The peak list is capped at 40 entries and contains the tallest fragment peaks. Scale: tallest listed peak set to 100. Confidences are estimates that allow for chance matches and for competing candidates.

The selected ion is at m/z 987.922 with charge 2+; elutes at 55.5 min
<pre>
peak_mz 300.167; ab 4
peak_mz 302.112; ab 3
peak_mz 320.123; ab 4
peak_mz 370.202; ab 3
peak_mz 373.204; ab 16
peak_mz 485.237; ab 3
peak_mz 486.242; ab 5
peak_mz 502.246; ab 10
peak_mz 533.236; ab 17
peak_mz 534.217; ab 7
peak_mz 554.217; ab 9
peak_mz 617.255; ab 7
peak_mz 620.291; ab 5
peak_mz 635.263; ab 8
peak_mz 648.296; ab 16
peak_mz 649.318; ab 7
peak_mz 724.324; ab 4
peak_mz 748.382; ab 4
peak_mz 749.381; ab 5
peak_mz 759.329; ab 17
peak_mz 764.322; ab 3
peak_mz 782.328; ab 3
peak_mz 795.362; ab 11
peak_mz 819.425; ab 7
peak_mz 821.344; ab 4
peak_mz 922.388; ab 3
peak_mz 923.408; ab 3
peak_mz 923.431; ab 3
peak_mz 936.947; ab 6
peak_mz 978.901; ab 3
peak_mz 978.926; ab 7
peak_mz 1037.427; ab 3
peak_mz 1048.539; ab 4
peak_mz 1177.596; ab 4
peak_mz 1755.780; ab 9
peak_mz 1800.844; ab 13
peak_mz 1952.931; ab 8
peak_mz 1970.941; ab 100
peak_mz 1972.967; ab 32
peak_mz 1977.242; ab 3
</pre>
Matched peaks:
533.24 y4
759.33 y6
922.39 y7
1037.43 y8
320.12 b3
534.22 b5
635.26 b6
782.33 b7
302.11 b3-H2O
617.26 b6-H2O
764.32 b7-H2O
821.34 b8-H2O
978.93 p-H2O(2+)
Top candidate: SMTVDTFGVDYPEPEKC[Carbamidomethyl] (confidence 99%)
Modifications: carbamidomethylation on C17; Molecular formula: C85H127N19O31S2; Theoretical neutral mass: 1973.8387 Da; Explained intensity: 22%; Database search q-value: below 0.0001

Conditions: Proteins were proteolysed with trypsin.